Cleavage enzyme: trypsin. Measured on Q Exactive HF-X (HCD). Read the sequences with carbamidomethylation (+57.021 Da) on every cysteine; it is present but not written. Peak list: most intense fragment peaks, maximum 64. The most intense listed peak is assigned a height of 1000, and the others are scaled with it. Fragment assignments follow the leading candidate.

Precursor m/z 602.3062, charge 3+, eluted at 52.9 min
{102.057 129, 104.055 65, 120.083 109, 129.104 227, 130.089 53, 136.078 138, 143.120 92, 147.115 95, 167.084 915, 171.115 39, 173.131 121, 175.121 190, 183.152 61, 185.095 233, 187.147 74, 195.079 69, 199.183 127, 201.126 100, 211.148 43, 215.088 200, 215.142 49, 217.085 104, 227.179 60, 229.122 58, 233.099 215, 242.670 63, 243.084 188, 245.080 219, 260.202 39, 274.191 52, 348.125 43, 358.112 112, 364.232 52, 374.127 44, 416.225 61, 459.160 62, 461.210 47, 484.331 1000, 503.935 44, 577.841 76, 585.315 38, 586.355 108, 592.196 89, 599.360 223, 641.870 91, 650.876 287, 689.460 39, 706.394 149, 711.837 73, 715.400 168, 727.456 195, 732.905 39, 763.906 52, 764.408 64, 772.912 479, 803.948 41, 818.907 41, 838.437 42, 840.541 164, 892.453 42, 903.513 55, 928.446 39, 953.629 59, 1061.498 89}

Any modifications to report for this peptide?
Yes, it is modified: dioxidation on W6.

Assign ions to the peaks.
a1	102.057
imm(M)	104.055
y1	175.121
int. PI-CO	183.152
int. LL-CO	199.183
int. PI	211.148
int. DE-CO	217.085
int. LL	227.179
a2	233.099
y4 2+	242.670
b2-H2O	243.084
int. DE	245.080
y2	274.191
a3	348.125
b3-H2O	358.112
y6 2+	364.232
int. DEE	374.127
int. EW[Dioxidation]L	461.210
y4	484.331
y9-NH3 2+	577.841
y9 2+	586.355
int. DEEW[Dioxidation]	592.196
y5	599.360
y10-H2O 2+	641.870
y10 2+	650.876
y11-H2O 2+	706.394
y11 2+	715.400
y6	727.456
y12-H2O 2+	763.906
y12-H2O 2+ isotope	764.408
y12 2+	772.912
y13 2+	838.437
y7	840.541
y8	953.629

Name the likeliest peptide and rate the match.
EMDEEW[Dioxidation]LLKDPIVR (high, 90%)